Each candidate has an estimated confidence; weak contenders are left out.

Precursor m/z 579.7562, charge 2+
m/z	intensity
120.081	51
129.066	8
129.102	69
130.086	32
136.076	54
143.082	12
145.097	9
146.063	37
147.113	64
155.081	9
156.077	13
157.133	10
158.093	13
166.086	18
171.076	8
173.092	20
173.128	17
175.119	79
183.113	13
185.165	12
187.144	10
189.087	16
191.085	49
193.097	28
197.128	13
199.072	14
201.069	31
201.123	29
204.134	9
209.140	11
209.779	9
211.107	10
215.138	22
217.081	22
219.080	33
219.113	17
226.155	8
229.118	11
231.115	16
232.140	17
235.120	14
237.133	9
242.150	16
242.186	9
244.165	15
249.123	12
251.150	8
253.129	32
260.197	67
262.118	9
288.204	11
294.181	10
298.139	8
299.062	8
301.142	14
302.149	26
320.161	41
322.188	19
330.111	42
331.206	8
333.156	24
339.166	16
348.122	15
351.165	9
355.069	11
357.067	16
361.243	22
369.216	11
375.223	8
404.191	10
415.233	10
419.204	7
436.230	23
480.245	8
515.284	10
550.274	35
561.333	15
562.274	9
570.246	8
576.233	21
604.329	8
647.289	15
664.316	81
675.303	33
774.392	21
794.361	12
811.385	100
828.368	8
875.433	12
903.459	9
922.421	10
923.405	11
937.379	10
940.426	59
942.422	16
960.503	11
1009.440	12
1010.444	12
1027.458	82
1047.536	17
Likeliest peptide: MSEFNNNFR
Confidence: 0.99
Mods: none; Calculated monoisotopic mass: 1157.4924 Da; Share of listed intensity explained: 37%; Backbone bonds with an ion: 8 of 8; Organism: Homo sapiens
Annotated peaks: imm(F) (120.081); y1-NH3 (158.093); y1 (175.119); a2 (191.085); b2-H2O (201.069); b2 (219.080); y2 (322.188); b3-H2O (330.111); b3 (348.122); y3-NH3 (419.204); y3 (436.230); y4 (550.274); y5-NH3 (647.289); y5 (664.316); y6-NH3 (794.361); y6 (811.385); y7-H2O (922.421); y7-NH3 (923.405); y7 (940.426); y8-H2O (1009.440); y8-H2O isotope (1010.444); y8 (1027.458)

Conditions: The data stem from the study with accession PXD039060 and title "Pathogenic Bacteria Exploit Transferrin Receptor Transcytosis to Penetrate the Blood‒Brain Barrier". The origin of the sample is Homo sapiens. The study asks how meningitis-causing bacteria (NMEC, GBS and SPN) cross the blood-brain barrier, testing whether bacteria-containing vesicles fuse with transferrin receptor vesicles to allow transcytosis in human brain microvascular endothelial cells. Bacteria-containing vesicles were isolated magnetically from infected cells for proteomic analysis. Experimental condition: strain: HBMEC (human brain microvascular endothelial cells). enzyme=trypsin. Instrument: Q Exactive HF; fragmentation: HCD.